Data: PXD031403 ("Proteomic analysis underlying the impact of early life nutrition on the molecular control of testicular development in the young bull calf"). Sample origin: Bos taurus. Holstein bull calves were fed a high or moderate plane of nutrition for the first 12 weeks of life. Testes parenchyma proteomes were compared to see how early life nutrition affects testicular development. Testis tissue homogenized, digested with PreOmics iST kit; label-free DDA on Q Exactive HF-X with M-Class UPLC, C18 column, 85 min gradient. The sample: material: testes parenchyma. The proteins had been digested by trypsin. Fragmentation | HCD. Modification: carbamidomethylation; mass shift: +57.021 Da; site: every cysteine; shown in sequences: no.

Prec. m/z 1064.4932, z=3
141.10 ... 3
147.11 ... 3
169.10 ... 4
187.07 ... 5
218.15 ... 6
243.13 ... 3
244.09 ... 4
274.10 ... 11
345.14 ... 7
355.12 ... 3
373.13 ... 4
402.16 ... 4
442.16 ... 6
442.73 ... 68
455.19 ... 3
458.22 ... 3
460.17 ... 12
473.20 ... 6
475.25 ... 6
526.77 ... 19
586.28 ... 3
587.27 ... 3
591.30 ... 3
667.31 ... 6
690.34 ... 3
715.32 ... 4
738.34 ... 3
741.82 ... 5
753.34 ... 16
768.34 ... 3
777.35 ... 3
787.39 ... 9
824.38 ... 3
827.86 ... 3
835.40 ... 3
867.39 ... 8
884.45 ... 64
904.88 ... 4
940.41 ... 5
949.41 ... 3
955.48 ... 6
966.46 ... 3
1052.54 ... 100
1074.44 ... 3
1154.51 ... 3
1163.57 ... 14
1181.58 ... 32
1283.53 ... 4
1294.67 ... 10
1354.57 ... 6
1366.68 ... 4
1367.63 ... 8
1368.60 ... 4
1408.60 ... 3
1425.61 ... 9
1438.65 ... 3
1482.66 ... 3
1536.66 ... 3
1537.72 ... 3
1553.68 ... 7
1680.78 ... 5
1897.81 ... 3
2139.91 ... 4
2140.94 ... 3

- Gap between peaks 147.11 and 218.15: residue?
  They sit 71.04 apart, and that matches alanine (A) (residue mass 71.04).

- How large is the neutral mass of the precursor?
  It is 3190.458 Da, since (m/z − 1.00728) × 3 gives that value.

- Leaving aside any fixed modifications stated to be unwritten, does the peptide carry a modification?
  Modifications to report: none.

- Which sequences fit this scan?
  GEGESPPVNGTEEAAGATGDAIEPAPPSQGAEAK
Conf.: 99%
Alternatives: none found

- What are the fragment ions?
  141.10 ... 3 [internal PA-CO]
147.11 ... 3 [y1]
169.10 ... 4 [internal PA]
187.07 ... 5 [b2]
218.15 ... 6 [y2]
243.13 ... 3 [internal IE]
244.09 ... 4 [b3]
274.10 ... 11 [internal GES]
345.14 ... 7 [a4]
355.12 ... 3 [b4-H2O]
373.13 ... 4 [b4]
402.16 ... 4 [internal NGTE]
442.16 ... 6 [b5-H2O]
442.73 ... 68 [y9²⁺]
455.19 ... 3 [none]
458.22 ... 3 [y5-NH3]
460.17 ... 12 [b5]
473.20 ... 6 [none]
475.25 ... 6 [y5]
526.77 ... 19 [y11²⁺]
586.28 ... 3 [y6-NH3]
587.27 ... 3 [none]
591.30 ... 3 [y12²⁺]
667.31 ... 6 [none]
690.34 ... 3 [y7]
715.32 ... 4 [none]
738.34 ... 3 [none]
741.82 ... 5 [none]
753.34 ... 16 [b8]
768.34 ... 3 [none]
777.35 ... 3 [none]
787.39 ... 9 [y8]
824.38 ... 3 [none]
827.86 ... 3 [none]
835.40 ... 3 [none]
867.39 ... 8 [b9]
884.45 ... 64 [y9]
904.88 ... 4 [none]
940.41 ... 5 [none]
949.41 ... 3 [none]
955.48 ... 6 [y10]
966.46 ... 3 [none]
1052.54 ... 100 [y11]
1074.44 ... 3 [none]
1154.51 ... 3 [b12]
1163.57 ... 14 [y12-H2O]
1181.58 ... 32 [y12]
1283.53 ... 4 [b13]
1294.67 ... 10 [y13]
1354.57 ... 6 [b14]
1366.68 ... 4 [none]
1367.63 ... 8 [none]
1368.60 ... 4 [none]
1408.60 ... 3 [b15-NH3]
1425.61 ... 9 [b15]
1438.65 ... 3 [none]
1482.66 ... 3 [b16]
1536.66 ... 3 [b17-NH3]
1537.72 ... 3 [none]
1553.68 ... 7 [b17]
1680.78 ... 5 [none]
1897.81 ... 3 [b21]
2139.91 ... 4 [b23]
2140.94 ... 3 [none]

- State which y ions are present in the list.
  y1, y2, y5, y7, y8, y9, y10, y11, y12 and y13.

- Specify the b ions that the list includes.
  b2, b3, b4, b5, b8, b9, b12, b13, b14, b15, b16, b17, b21 and b23.

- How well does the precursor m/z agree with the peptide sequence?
  The deviation from the calculated m/z of 1064.4919 is +1.2 ppm.